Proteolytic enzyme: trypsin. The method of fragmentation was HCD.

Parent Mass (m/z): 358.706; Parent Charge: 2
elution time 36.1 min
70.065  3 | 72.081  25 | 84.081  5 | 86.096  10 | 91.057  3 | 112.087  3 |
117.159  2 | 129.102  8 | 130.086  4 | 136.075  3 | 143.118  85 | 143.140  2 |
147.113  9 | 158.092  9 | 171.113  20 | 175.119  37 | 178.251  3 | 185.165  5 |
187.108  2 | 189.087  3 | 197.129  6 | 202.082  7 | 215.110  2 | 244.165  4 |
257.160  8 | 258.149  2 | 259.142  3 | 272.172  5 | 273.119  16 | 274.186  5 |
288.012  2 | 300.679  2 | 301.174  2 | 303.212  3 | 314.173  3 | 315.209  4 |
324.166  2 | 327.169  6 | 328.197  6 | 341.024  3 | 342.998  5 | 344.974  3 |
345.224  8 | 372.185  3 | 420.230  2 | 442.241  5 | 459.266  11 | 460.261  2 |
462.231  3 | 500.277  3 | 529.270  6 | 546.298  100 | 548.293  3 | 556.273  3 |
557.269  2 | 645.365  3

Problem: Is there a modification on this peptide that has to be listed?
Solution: No, none to report.

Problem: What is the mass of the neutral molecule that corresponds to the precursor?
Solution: Result 715.397 Da; calc: (m/z − 1.00728) × 2.

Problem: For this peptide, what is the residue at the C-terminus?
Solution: Arginine, written R.

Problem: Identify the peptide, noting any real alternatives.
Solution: AVSNAVR
Confidence: 99%

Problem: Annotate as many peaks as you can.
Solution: 175.119 (y1 +R), 274.186 (y2 +V), 345.224 (y3 +A), 459.266 (y4 +N), 546.298 (y5 +S), 645.365 (y6 +V), 171.113 (b2 +AV), 372.185 (b4 +SN), 158.092 (y1-NH3), 257.160 (y2-NH3), 328.197 (y3-NH3), 442.241 (y4-NH3), 529.270 (y5-NH3), 143.118 (a2), 187.108 (int(VS)), 202.082 (int(SN)), 273.119 (int(SNA)), 72.081 (imm(V)), 112.087 (imm(R-NH3))

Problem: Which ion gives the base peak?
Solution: Ion: y5. m/z: 546.298. Corresponds to the last 5 residues (SNAVR), charge 1+.

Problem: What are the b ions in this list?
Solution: b2 and b4.

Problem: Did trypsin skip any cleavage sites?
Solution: The peptide contains none.

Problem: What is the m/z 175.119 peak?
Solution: The ion observed at m/z 175.119 is y1. It represents the last residue (R), charge 1+.